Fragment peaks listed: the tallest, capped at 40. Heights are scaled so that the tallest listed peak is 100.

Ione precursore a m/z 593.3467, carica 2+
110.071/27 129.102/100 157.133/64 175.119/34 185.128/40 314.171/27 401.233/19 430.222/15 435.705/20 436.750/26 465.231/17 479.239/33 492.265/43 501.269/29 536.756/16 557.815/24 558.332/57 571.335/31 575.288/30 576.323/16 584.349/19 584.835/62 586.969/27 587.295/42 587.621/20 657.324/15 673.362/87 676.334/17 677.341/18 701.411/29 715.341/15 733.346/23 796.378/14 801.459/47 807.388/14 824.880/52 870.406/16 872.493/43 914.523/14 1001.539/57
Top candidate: TGGRLPGFKPR
Conf.: 0.90
Close rivals: none close
Mods: none | Molecular formula: C53H88N18O13 | Calculated mass: 1184.6778 Da | Precursor mass error: +0.9 ppm | Matched intensity: 12% | Bond coverage: 3 of 10 | Source protein: 4-alpha-glucanotransferase (Amuc_1621, B2ULZ7) | Location: 341-351 | Observed mass: 1184.679 Da | Residues whose order the peaks leave open: T1-L5, P6-K9
Assignments: 175.119 y1 | 584.349 p-H2O++ | 584.835 p-NH3++ | 701.411 y6 | 914.523 b9
Likely interfering peptide: AIEAKDGAALRA [z=2] - 185.128 b2 | 314.171 b3 | 558.332 y6 | 673.362 y7 | 801.459 y8 | 872.493 y9 | 1001.539 y10

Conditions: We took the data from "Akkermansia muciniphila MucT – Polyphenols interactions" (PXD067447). The sample was prepared from Akkermansia muciniphila ATCC BAA-835. Recorded for this sample: strain: MucT (ATCC BAA-835); material: cells; medium: basal medium; treatment: vehicle control; time: 21 h. Cleavage enzyme: trypsin. Peptides were fragmented with HCD and the spectra were recorded on Orbitrap Exploris 480.